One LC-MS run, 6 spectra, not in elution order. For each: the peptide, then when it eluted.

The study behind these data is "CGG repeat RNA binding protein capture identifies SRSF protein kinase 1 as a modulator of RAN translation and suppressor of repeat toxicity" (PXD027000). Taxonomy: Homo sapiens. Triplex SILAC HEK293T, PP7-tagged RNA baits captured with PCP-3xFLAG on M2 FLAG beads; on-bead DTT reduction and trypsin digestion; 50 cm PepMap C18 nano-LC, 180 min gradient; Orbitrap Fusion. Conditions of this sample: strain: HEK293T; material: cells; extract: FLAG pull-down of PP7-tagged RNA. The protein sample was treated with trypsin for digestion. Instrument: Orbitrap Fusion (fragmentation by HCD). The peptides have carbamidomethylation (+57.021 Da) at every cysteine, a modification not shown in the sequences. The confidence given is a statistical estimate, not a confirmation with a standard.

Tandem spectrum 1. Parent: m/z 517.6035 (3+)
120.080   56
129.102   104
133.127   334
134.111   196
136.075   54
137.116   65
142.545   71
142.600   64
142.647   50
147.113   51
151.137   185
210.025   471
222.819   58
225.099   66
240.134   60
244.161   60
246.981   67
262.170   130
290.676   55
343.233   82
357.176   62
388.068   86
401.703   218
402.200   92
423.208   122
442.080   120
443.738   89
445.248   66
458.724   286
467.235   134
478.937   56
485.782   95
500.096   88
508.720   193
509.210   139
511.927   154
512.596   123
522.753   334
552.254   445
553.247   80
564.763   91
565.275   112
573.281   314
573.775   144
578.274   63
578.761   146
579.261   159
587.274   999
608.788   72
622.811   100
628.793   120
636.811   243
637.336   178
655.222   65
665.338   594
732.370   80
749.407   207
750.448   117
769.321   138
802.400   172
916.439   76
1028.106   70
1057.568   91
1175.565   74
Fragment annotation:
133.127 y1-18
134.111 y1-17
151.137 y1
262.170 y2-17
357.176 internal-QEV
401.703 b6^2
423.208 b3
443.738 y7^2
458.724 b7^2
509.210 internal-HNQE
511.927 precursor-17^3
522.753 b8^2
552.254 b4
578.274 b9-18^2
578.761 b9-17^2
579.261 b9-17^2+i
587.274 b9^2
636.811 b10^2
665.338 b5
749.407 y6
802.400 b6
916.439 b7
Proposed peptides:
* R(+6)MEELHNQEVQK(+4) (confidence 99%)
RT (min): 45.4

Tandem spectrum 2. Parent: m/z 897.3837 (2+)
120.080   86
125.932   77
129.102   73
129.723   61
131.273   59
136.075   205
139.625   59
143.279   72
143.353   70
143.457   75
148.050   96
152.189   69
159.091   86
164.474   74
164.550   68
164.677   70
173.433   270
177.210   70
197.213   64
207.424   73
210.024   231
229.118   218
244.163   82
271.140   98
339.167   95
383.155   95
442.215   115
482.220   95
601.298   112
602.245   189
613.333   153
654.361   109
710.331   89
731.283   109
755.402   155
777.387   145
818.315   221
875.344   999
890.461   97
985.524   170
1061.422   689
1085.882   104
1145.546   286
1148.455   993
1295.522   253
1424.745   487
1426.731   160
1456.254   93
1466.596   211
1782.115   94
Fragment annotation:
120.080 immonium F
159.091 immonium W
229.118 b2
271.140 internal-VGN
442.215 y3
482.220 b5-17
602.245 y4
731.283 y5
818.315 y6
875.344 y7
1061.422 y8
1148.455 y9
1295.522 y10
1466.596 y12
Proposed peptides:
* LDVGNFSWGSECCTR(+6) (confidence 99%)
RT (min): 125.8

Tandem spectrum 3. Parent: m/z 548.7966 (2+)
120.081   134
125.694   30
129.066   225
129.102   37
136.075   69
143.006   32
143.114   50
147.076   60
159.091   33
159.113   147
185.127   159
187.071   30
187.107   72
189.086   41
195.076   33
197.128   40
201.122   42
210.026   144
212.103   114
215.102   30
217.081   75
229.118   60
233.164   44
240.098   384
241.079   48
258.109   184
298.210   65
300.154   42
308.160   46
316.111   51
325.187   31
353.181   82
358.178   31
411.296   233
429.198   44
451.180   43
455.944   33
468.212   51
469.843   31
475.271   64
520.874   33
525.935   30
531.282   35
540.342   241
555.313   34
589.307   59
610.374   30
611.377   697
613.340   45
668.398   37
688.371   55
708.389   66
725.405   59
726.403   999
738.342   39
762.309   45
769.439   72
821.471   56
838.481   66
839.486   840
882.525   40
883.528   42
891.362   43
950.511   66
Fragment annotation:
185.127 y1
187.071 internal-DA
201.122 internal-LD-28
229.118 internal-LD
240.098 b2-18
241.079 b2-17
258.109 b2
298.210 y2
300.154 internal-LDA
353.181 b3-18
411.296 y3
429.198 internal-LDAE
468.212 b4-18
475.271 y8-18^2
540.342 y4
611.377 y5
708.389 y6-18
726.403 y6
821.471 y7-18
839.486 y7
950.511 y8-17
Proposed peptides:
* EQLDAELLR(+10) (confidence 99%)
RT (min): 103.7

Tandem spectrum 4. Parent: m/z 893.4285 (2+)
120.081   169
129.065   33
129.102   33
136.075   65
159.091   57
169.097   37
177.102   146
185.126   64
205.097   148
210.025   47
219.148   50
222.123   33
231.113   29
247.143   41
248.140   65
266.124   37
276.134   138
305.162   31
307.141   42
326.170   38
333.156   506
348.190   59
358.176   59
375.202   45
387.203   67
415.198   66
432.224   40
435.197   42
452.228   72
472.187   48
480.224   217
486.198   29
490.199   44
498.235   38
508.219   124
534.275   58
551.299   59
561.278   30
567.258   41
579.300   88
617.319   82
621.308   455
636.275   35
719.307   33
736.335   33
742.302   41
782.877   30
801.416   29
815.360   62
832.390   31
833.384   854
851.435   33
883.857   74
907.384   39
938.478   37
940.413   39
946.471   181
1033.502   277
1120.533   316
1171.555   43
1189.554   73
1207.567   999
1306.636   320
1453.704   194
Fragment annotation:
120.081 immonium F
136.075 immonium Y
177.102 a2
185.126 y1
205.097 b2
219.148 internal-FV-28
247.143 internal-FV
248.140 internal-FQ-28
276.134 internal-FQ
305.162 a3
326.170 internal-LPD
333.156 b3
348.190 y2
375.202 internal-QFV
452.228 a4
480.224 b4
486.198 internal-PDIC
508.219 y3
561.278 b5-18
621.308 y4
719.307 y5-17
736.335 y5
782.877 y13-17^2
833.384 y6
946.471 y7
1033.502 y8
1120.533 y9
1189.554 y10-18
1207.567 y10
1306.636 y11
1453.704 y12
Proposed peptides:
* GFQFVSSSLPDICYR(+10) (confidence 99%)
RT (min): 142.1

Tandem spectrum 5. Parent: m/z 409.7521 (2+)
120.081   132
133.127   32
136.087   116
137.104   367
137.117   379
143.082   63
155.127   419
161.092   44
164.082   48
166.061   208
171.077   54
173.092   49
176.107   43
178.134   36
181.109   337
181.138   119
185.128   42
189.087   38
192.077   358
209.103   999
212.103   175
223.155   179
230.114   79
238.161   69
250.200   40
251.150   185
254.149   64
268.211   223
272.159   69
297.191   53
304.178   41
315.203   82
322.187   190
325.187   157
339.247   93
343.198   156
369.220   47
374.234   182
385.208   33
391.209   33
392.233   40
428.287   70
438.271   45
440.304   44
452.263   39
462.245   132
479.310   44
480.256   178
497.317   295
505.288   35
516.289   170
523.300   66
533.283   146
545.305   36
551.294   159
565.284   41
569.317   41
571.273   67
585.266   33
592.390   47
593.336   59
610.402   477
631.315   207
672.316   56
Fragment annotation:
137.117 y1-18
155.127 y1
173.092 internal-TA
181.109 a2
185.128 internal-AL
209.103 b2
212.103 internal-GTA-18
223.155 internal-HL-28
230.114 internal-GTA
250.200 y2-18
251.150 internal-HL
254.149 internal-LGT-18
268.211 y2
272.159 internal-LGT
297.191 y6-17^2
304.178 b3-18
322.187 b3
339.247 y3
343.198 internal-LGTA
374.234 y7^2
452.263 a5
462.245 b5-18
479.310 y5-18
480.256 b5
497.317 y5
523.300 a6
533.283 b6-18
551.294 b6
592.390 y6-18
610.402 y6
Proposed peptides:
* AHLGTALK(+8) (confidence 99%)
RT (min): 49.5

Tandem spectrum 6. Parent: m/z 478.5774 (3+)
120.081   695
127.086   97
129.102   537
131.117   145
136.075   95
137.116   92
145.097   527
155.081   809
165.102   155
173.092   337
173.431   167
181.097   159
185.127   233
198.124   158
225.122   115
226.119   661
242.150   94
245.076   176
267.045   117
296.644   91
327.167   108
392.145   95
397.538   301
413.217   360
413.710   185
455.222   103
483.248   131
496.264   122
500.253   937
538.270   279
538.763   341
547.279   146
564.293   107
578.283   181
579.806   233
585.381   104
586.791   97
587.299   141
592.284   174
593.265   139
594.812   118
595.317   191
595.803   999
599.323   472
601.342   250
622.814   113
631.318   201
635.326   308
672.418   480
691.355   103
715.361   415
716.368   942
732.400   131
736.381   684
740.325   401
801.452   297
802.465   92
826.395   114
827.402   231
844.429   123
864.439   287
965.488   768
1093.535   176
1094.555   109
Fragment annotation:
145.097 a2
155.081 b2-18
173.092 b2
185.127 y1
226.119 b3-18
327.167 internal-PQT
397.538 y10^3
413.217 y3
455.222 internal-PQTQ
483.248 y8^2
500.253 y4
538.270 y9-18^2
538.763 y9-17^2
547.279 y9^2
586.791 y10-18^2
592.284 internal-PQTQH
595.803 y10^2
599.323 y5
622.814 y11-17^2
631.318 y11^2
691.355 internal-PQTQHV
736.381 y6
864.439 y7
965.488 y8
1093.535 y9
Proposed peptides:
* ATAPQTQHVSPMR(+10) (confidence 99%)
RT (min): 52.4